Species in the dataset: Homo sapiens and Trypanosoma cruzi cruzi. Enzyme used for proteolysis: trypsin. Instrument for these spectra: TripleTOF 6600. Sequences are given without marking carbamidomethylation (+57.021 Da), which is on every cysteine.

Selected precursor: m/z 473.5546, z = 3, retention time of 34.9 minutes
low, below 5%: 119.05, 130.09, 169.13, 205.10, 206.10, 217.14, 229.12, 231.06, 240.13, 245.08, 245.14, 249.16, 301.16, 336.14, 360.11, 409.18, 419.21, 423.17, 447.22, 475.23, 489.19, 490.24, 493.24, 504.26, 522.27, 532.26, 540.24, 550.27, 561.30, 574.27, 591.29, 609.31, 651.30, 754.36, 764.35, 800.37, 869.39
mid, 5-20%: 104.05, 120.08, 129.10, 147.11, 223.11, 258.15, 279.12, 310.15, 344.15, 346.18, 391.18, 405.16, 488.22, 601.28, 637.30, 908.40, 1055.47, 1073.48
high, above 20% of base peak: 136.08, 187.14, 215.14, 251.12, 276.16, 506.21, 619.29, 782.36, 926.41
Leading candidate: TLMFGSYLDDEK (firm)
Chemical formula: C63H95N13O22S
Calculated mass: 1417.6435 Da
Backbone bonds with an ion: 10 of 11
Measured neutral mass: 1417.642 Da
Order not fixed by the main ion series: T1-L2
Identified fragments: y5 619.29 | y4 506.21 | imm. Y 136.08 | a2 187.14 | y6 782.36 | y2 276.16 | y8 926.41 | b2 215.14 | internal-MF-CO 251.12 | y3 391.18 | y2-H2O 258.15 | y5-H2O 601.28 | b3 346.18 | imm. F 120.08 | y9 1073.48 | internal-MF 279.12 | y1 147.11 | b6 637.30 | imm. M 104.05 | y1-H2O 129.10 | y8-H2O 908.40 | internal-LDD 344.15 | y5^2+ 310.15 | y9-H2O 1055.47 | y7 869.39 | b5 550.27 | y1-NH3 130.09 | internal-MFG 336.14 | y4-NH3 489.19 | y6-H2O 764.35 | b5-H2O 532.26 | a6 609.31 | internal-DD 231.06 | internal-FG 205.10 | internal-LD 229.12 | internal-MFGS 423.17 | internal-DE 245.08